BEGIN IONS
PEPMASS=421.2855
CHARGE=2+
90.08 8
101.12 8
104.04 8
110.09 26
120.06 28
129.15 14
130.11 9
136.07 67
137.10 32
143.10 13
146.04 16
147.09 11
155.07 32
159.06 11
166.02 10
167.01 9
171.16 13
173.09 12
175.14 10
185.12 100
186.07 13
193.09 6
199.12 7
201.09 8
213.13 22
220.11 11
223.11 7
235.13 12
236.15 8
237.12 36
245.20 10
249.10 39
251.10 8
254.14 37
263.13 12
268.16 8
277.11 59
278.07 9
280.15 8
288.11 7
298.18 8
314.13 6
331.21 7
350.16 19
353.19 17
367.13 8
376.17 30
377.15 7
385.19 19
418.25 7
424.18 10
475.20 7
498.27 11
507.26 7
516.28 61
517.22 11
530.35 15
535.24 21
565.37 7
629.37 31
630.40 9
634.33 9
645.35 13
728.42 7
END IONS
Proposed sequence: LVLYVVK[Label:13C(6)15N(2)] (high)
Modifications: a heavy SILAC label on K7
Calculated mass: 840.5564 Da
Error: +0.0 ppm
Share of listed intensity explained: 39%
Backbone bonds with an ion: 6 of 6
Protein match: 2-5A-dependent ribonuclease (RNASEL, Q05823)
Precursor neutral mass: 840.556 Da
Residues whose order the peaks leave open: none
Assignments: {"155.07": "y1", "254.14": "y2", "353.19": "y3", "516.28": "y4", "629.37": "y5", "728.42": "y6", "213.13": "b2", "237.12": "y2-NH3", "185.12": "a2", "298.18": "a3", "136.07": "imm. Y", "517.22": "y4 M+1", "630.40": "y5 M+1"}

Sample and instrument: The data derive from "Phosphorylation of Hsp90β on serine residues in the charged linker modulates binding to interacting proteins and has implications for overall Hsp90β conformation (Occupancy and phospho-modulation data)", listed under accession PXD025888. The sample material stems from Homo sapiens. MS used: Orbitrap Fusion. Fragment tolerance: 0.5 m/z.